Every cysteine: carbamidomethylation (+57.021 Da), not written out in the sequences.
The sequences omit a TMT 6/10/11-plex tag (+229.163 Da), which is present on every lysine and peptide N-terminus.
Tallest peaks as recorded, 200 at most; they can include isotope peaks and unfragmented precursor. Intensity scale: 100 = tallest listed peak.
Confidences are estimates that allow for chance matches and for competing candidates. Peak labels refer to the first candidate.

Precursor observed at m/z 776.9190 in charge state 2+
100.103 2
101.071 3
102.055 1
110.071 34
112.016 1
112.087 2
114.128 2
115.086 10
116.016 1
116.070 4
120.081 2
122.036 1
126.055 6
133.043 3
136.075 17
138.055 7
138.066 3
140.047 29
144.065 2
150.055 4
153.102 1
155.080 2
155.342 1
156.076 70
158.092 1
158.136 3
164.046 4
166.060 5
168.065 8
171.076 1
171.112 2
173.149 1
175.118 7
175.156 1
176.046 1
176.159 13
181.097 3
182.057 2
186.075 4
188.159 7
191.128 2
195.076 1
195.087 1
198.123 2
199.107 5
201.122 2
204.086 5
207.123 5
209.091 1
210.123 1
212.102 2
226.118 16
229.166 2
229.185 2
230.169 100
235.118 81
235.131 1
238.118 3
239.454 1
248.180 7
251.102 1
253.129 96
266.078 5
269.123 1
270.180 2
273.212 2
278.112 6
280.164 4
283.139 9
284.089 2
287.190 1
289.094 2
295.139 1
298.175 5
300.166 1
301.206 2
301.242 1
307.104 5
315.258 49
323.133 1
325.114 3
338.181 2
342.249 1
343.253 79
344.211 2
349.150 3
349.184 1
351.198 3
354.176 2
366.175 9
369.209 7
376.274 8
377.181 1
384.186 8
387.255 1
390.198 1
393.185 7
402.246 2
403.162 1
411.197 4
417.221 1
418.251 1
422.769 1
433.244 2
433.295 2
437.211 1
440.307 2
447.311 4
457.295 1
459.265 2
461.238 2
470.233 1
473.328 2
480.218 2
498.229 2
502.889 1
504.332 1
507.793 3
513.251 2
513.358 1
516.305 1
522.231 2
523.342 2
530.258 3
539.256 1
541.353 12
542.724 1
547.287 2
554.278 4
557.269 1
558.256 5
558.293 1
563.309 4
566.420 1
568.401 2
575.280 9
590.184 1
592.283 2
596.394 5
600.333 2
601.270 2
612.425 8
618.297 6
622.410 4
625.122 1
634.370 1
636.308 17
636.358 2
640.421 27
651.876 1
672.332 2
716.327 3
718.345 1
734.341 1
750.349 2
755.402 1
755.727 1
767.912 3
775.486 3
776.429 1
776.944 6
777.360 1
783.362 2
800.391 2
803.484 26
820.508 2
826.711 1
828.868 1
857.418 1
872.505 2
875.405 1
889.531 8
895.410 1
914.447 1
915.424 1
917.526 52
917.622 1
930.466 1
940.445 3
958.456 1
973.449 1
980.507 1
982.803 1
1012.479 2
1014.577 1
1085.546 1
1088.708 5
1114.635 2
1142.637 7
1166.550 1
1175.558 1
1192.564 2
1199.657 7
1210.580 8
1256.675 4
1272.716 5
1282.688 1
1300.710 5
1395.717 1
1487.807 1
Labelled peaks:
101.071 immonium Q
110.071 immonium H
136.075 immonium Y
138.066 y1-H2O
156.076 y1
171.112 int. PT-CO
181.097 int. PT-H2O
198.123 int. PQ-CO
199.107 int. PT
201.122 int. TV
212.102 int. NP
226.118 int. PQ
230.169 tag ion
235.118 y2-H2O
253.129 y2
278.112 int. YN
280.164 int. PTV-H2O
283.139 int. PQG
298.175 int. PTV
315.258 a1
343.253 b1
354.176 y3
377.181 int. VYN
384.186 int. PQGT
393.185 y4-H2O
411.197 y4
440.307 b2
461.238 int. PTVY
498.229 y9-NH3²⁺
513.358 a3
522.231 y5-NH3
523.342 b3-H2O
539.256 y5
541.353 b3
557.269 y10²⁺
575.280 int. PTVYN
612.425 a4
618.297 y6-H2O
622.410 b4-H2O
636.308 y6
640.421 b4
672.332 int. PTVYNP
750.349 y7
767.912 prec-H2O²⁺
775.486 a5
803.484 b5
889.531 a6
895.410 y8-H2O
917.526 b6
1012.479 y9
1014.577 b7
1114.635 a8
1142.637 b8
1192.564 y11-H2O
1199.657 b9
1210.580 y11
1272.716 a10
1282.688 b10-H2O
1300.710 b10
Shortlist:
#1 IPTVYNPQGTPH	almost certain
Modified residues: only the fixed ones | Theoretical neutral mass: 1551.8248 Da | Error: -0.9 ppm | Share of listed intensity explained: 70% | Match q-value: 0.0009 | Source protein: Multifunctional protein CAD (NEMVEDRAFT_v1g189113, A7SF31) | Protein positions: 166-177 | Taxon: Nematostella vectensis | Measured neutral mass: 1551.823 Da | Cleavage: one end was not made by the enzyme | Residues the ladder does not order: none

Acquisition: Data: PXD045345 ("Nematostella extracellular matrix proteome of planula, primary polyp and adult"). Organism(s): Nematostella vectensis. Recorded for this sample: material: decellularized mesoglea (extracellular matrix). Proteolytic enzyme: trypsin. Acquisition instrument: Q Exactive.